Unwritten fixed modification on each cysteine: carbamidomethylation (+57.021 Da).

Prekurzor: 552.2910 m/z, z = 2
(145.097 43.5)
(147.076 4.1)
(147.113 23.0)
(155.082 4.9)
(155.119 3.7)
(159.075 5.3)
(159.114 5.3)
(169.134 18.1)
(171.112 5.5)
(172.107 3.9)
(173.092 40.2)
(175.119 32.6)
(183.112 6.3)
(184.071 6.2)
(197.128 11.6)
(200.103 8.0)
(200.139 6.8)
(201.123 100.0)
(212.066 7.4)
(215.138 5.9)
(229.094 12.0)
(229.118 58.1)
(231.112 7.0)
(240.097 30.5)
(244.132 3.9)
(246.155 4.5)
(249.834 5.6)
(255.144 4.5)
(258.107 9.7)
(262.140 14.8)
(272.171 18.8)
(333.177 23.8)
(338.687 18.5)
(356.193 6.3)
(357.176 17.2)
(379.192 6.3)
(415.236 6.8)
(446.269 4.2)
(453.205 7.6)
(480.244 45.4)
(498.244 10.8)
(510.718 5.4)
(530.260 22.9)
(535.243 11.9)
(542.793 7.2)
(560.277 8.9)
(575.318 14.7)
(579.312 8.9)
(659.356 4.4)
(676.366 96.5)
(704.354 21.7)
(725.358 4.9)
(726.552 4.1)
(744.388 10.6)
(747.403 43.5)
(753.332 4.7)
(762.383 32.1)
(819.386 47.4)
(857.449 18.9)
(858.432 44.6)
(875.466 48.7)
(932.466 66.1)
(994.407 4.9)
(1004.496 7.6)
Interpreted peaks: 201.123 a2, 676.366 y6, 229.118 b2, 875.466 y8, 480.244 y4, 858.432 y8-NH3, 747.403 y7, 240.097 int. EQ-H2O, 333.177 y3, 147.113 y1, 530.260 int. PVFAD, 857.449 y8-H2O, 338.687 y6^2+, 169.134 int. PV-CO, 357.176 b3, 262.140 y2, 197.128 int. PV, 258.107 int. EQ, 579.312 y5, 200.103 int. QA, 1004.496 y9, 415.236 int. APVF, 244.132 y2-H2O, 172.107 int. QA-CO
First choice: VEQAPVFADK
Conf.: 0.99
Mods: none
Formula: C50H78N12O16
Theoretical neutral mass: 1102.5659 Da
Precursor mass error: +1.4 ppm
Explained intensity: 57%
Bonds covered: 9 of 9
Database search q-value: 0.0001
Protein's organism: Caenorhabditis elegans

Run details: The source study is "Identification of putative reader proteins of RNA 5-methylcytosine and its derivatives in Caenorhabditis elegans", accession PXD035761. Sample source (organism): Caenorhabditis elegans. Protease for the digest: trypsin. MS instrument: Q Exactive. Where isotope peaks gave a fragment's charge, it was converted to its singly charged m/z.